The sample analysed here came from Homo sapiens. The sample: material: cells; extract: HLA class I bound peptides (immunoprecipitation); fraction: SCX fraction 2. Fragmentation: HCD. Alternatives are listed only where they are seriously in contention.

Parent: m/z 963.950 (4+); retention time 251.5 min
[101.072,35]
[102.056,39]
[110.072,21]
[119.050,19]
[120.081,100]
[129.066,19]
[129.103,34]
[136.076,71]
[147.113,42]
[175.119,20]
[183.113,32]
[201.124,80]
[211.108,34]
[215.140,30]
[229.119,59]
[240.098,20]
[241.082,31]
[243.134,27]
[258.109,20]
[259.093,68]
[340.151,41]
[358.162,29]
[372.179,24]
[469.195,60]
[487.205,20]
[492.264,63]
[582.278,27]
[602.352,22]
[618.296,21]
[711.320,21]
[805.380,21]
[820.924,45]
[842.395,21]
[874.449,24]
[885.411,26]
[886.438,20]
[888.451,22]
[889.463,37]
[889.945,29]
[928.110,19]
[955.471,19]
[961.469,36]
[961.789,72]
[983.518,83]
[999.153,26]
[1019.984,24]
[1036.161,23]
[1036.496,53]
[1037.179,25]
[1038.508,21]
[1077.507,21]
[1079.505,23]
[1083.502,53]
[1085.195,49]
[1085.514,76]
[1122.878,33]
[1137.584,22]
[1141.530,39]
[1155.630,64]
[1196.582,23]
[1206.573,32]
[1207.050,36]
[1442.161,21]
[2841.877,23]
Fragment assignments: [(175.119, "y1"), (889.945, "y15++"), (1019.984, "y17++"), (1077.507, "y18++"), (1141.530, "y19++"), (1207.050, "y20++"), (885.411, "y22+++"), (928.110, "y23+++"), (1442.161, "y24++"), (961.789, "y24+++"), (1085.195, "y27+++"), (1122.878, "y28+++"), (229.119, "b2"), (358.162, "b3"), (487.205, "b4"), (211.108, "b2-H2O"), (340.151, "b3-H2O"), (469.195, "b4-H2O"), (582.278, "b5-H2O"), (711.320, "b6-H2O"), (102.056, "a1"), (201.124, "a2"), (372.179, "internal-EEL"), (101.072, "imm. Q"), (110.072, "imm. H")]
Shortlist:
  EVEELEQLTQQLMQDMEHPQRQ[Deamidated]NVAVNELC[Carbamidomethyl]GR (25%)
  EVEELEQLTQQLMQDMEHPQRQN[Deamidated]VAVNELC[Carbamidomethyl]GR (25%)
  EVEELEQLTQQLMQDMEHPQRQNVAVN[Deamidated]ELC[Carbamidomethyl]GR (20%)
  EVEELEQLTQQLMQDMEHPQ[Deamidated]RQNVAVNELC[Carbamidomethyl]GR (15%)
  none of these (15%)
The peaks do not settle the modification site.
Organism: Homo sapiens